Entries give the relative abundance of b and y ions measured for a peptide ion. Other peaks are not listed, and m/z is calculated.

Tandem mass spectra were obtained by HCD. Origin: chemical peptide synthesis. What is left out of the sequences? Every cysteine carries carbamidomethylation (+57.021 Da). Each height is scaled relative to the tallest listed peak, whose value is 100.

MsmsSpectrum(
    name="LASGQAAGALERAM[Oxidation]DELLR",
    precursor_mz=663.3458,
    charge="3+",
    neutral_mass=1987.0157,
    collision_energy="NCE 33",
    mz_values=np.array([175.119, 185.128, 272.160, 288.203, 329.182, 401.287, 457.241, 510.269, 528.278, 530.330, 574.790, 631.332, 645.357, 666.851, 695.361, 730.880, 766.398, 830.428, 850.917, 858.939, 863.429, 902.455, 937.973]),
    intensity_values=np.array([21, 49, 9, 2, 1, 7, 3, 10, 2, 43, 7, 13, 5, 11, 73, 75, 92, 20, 4, 37, 2, 100, 33]),
    label=["y1", "b2", "b3", "y2", "b4", "y3", "b5", "y8++", "b6", "y4", "y9++", "y10++", "y5", "y11++", "y12++", "y13++", "y14++", "y15++", "b17++", "y16++", "y7", "y17++", "y18++"]
)

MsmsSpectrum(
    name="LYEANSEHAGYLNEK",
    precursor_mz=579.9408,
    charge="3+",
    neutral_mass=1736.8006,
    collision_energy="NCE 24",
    mz_values=np.array([147.113, 276.155, 277.155, 390.198, 406.197, 574.273, 631.294, 666.813, 731.334, 731.833, 794.404, 812.866, 931.463]),
    intensity_values=np.array([3, 2, 20, 2, 4, 7, 7, 25, 100, 70, 2, 35, 2]),
    label=["y1", "y2", "b2", "y3", "b3", "y10++", "y11++", "y12++", "y13++", "b13++", "y7", "y14++", "y8"]
)

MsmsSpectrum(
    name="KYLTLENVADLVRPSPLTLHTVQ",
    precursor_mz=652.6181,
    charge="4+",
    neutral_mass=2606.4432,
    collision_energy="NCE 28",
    mz_values=np.array([147.076, 246.145, 431.737, 454.764, 481.271, 484.251, 506.297, 597.336, 619.381, 674.391, 698.383, 701.392, 730.933, 748.424, 754.427, 758.430, 788.446, 823.965, 850.473, 862.467, 873.499, 930.521, 961.535]),
    intensity_values=np.array([74, 6, 8, 6, 10, 4, 10, 5, 11, 16, 7, 7, 20, 25, 8, 7, 73, 100, 11, 55, 13, 7, 18]),
    label=["y1", "y2", "b7++", "y8++", "b8++", "y4", "b4", "y5", "b5", "y12++", "y6", "y19+++", "y13++", "b6", "b20+++", "b13++", "y14++", "y15++", "b15++", "b7", "y16++", "y17++", "b8"]
)

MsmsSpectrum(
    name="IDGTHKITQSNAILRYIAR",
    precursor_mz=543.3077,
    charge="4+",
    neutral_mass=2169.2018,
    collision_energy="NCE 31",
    mz_values=np.array([175.119, 229.118, 246.156, 286.140, 326.674, 339.706, 359.240, 383.216, 387.187, 396.248, 433.740, 452.790, 469.269, 488.309, 497.769, 498.275, 522.303, 524.246, 541.285, 545.330, 549.662, 588.846, 595.348, 598.307, 629.030, 633.826, 642.358, 648.038, 652.341, 652.875, 666.037, 686.380, 690.367, 703.399, 759.941, 765.425, 823.989, 892.518]),
    intensity_values=np.array([5, 11, 1, 1, 1, 1, 1, 1, 1, 1, 1, 2, 1, 4, 1, 1, 1, 1, 1, 8, 5, 20, 21, 1, 4, 1, 11, 47, 4, 11, 2, 100, 1, 21, 20, 1, 11, 1]),
    label=["y1", "b2", "y2", "b3", "b6++", "y5++", "y3", "b7++", "b4", "y6++", "b8++", "y7++", "y12+++", "y8++", "b9++", "b14+++", "y4", "b5", "b10++", "y9++", "y14+++", "y10++", "y15+++", "b11++", "y16+++", "b12++", "b17+++", "y17+++", "b6", "y11++", "b18+++", "y18+++", "b13++", "y12++", "y13++", "b7", "y14++", "y15++"]
)

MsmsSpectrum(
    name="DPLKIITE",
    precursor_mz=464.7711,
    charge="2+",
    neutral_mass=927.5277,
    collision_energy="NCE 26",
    mz_values=np.array([148.060, 213.087, 249.108, 326.171, 340.721, 358.731, 362.192, 391.245, 407.258, 454.266, 475.276, 567.350, 603.371, 680.434, 716.455, 781.482, 813.508]),
    intensity_values=np.array([81, 22, 100, 17, 2, 3, 4, 14, 56, 16, 4, 36, 37, 62, 36, 31, 2]),
    label=["y1", "b2", "y2", "b3", "b6++", "y6++", "y3", "b7++", "y7++", "b4", "y4", "b5", "y5", "b6", "y6", "b7", "y7"]
)

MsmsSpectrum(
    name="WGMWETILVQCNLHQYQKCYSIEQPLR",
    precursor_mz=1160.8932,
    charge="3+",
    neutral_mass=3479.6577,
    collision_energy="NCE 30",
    mz_values=np.array([175.119, 244.108, 375.149, 385.256, 513.314, 561.228, 642.357, 690.270, 791.318, 842.473, 904.402, 925.454, 1005.536, 1017.486, 1039.018, 1165.567, 1183.062, 1232.597, 1289.139, 1293.662, 1345.681, 1396.205, 1421.721, 1460.726, 1553.766, 1584.784, 1712.842]),
    intensity_values=np.array([20, 100, 61, 33, 29, 22, 14, 26, 17, 25, 15, 27, 25, 5, 14, 42, 45, 83, 96, 22, 31, 48, 14, 27, 12, 16, 5]),
    label=["y1", "b2", "b3", "y3", "y4", "b4", "y5", "b5", "b6", "y7", "b7", "y14++", "y8", "b8", "y16++", "y9", "y18++", "y19++", "y20++", "y10", "y21++", "y22++", "y11", "y23++", "y24++", "y12", "y13"]
)

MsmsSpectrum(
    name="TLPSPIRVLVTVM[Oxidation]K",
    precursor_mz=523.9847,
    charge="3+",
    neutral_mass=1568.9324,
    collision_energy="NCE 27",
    mz_values=np.array([147.113, 215.139, 294.148, 393.217, 494.264, 496.277, 586.365, 593.333, 629.881, 678.408]),
    intensity_values=np.array([2, 14, 2, 1, 1, 1, 20, 1, 7, 100]),
    label=["y1", "b2", "y2", "y3", "y4", "b5", "y10++", "y5", "y11++", "y12++"]
)

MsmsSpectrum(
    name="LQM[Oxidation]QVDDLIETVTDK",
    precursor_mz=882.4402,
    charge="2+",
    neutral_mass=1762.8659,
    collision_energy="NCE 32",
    mz_values=np.array([147.113, 242.150, 262.140, 363.187, 389.185, 462.256, 517.244, 563.304, 616.312, 692.346, 761.869, 805.430, 918.514, 959.450, 1033.541, 1148.568, 1247.637, 1375.695, 1522.730]),
    intensity_values=np.array([19, 71, 13, 56, 22, 21, 16, 39, 7, 58, 19, 36, 25, 5, 27, 100, 52, 28, 34]),
    label=["y1", "b2", "y2", "y3", "b3", "y4", "b4", "y5", "b5", "y6", "y13++", "y7", "y8", "b8", "y9", "y10", "y11", "y12", "y13"]
)

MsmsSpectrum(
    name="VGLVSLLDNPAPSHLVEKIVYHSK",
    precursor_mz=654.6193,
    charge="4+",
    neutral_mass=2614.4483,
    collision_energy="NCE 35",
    mz_values=np.array([147.113, 157.097, 234.145, 270.181, 369.250, 371.204, 512.956, 534.267, 568.986, 633.336, 645.343, 676.888, 683.037, 720.404, 746.420, 768.930, 804.449, 852.975, 874.515, 909.997, 911.520, 967.510, 1003.557, 1024.052, 1102.625, 1124.110, 1536.853]),
    intensity_values=np.array([27, 19, 16, 61, 11, 18, 9, 19, 6, 20, 8, 15, 4, 10, 15, 100, 18, 65, 8, 11, 19, 19, 11, 9, 11, 6, 5]),
    label=["y1", "b2", "y2", "b3", "b4", "y3", "y13+++", "y4", "y15+++", "y5", "y17+++", "y11++", "y18+++", "y12++", "y6", "y13++", "y14++", "y15++", "y7", "y16++", "b9", "y17++", "y8", "y18++", "y9", "y20++", "y13"]
)

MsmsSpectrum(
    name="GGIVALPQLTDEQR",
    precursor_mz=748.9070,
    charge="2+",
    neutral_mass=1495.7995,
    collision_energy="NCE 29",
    mz_values=np.array([175.119, 228.134, 303.178, 327.203, 398.240, 432.220, 445.222, 493.749, 511.324, 547.247, 550.291, 585.809, 608.377, 635.344, 648.295, 736.435, 761.379, 849.519, 889.437, 950.567, 986.490, 1099.574, 1170.611, 1269.680]),
    intensity_values=np.array([1, 17, 3, 10, 45, 4, 1, 21, 17, 2, 5, 1, 1, 1, 4, 1, 3, 1, 2, 1, 100, 12, 14, 2]),
    label=["y1", "b3", "y2", "b4", "b5", "y3", "y7++", "y8++", "b6", "y4", "y9++", "y10++", "b7", "y11++", "y5", "b8", "y6", "b9", "y7", "b10", "y8", "y9", "y10", "y11"]
)

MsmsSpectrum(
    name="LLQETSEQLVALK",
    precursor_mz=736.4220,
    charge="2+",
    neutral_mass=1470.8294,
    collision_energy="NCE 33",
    mz_values=np.array([147.113, 227.175, 260.197, 331.234, 355.234, 430.302, 484.277, 494.787, 543.386, 585.324, 623.338, 671.445, 800.488, 887.520, 929.457, 988.567, 1042.542, 1117.610, 1245.668, 1358.753]),
    intensity_values=np.array([51, 55, 33, 100, 39, 46, 10, 2, 25, 3, 4, 26, 23, 55, 5, 77, 3, 63, 36, 4]),
    label=["y1", "b2", "y2", "y3", "b3", "y4", "b4", "y9++", "y5", "b5", "y11++", "y6", "y7", "y8", "b8", "y9", "b9", "y10", "y11", "y12"]
)